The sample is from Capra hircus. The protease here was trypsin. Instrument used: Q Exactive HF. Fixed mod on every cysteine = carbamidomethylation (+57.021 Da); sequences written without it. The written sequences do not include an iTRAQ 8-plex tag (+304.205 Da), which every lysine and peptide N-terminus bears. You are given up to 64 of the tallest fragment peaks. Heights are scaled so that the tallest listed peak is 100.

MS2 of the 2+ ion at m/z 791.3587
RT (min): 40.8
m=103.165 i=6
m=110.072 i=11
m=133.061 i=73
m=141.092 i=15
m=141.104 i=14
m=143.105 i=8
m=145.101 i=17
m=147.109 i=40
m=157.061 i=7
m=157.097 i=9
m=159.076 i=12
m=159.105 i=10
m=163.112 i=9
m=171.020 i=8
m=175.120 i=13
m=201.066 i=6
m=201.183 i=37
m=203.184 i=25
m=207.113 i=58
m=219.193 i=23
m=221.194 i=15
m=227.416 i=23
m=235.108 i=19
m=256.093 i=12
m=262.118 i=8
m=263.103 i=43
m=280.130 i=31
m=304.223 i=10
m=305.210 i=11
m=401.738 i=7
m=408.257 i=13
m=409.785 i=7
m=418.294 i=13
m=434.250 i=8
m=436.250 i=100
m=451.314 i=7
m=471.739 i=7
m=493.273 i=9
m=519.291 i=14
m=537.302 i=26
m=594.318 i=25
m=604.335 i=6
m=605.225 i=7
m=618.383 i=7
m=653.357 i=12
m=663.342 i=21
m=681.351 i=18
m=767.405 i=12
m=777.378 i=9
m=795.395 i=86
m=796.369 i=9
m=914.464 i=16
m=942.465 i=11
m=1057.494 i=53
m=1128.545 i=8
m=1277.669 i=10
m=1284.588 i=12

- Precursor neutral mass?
  1580.703 Da, obtained as 2 × (m/z − 1.00728).

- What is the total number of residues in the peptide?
  The peptide is 12 residues long.

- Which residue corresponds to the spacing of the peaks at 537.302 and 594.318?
  The step is 57.016; glycine (G) has residue mass 57.021 and matches it.

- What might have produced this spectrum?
  MTGSNFDASSFN, 99%

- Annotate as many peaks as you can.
  133.061 = y1, 159.076 = int TG, 207.113 = int SF-CO, 235.108 = int SF, 262.118 = y2-H2O, 263.103 = y2-NH3, 280.130 = y2, 408.257 = a1, 436.250 = b1, 519.291 = b2-H2O, 537.302 = b2, 594.318 = b3, 653.357 = a4, 663.342 = b4-H2O, 681.351 = b4, 767.405 = a5, 777.378 = b5-H2O, 795.395 = b5, 942.465 = b6, 1057.494 = b7, 1284.588 = b10-H2O

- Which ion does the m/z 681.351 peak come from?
  The peak at m/z 681.351 is assigned to b4, which represents the first 4 residues (MTGS), charge 1+.

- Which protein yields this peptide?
  Paraoxonase (A0A8C2NIP1), residues 102 to 113 (not unique: other genes encoding it, 3).

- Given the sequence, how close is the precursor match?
  Calculated m/z 791.3615 implies an error of -3.5 ppm.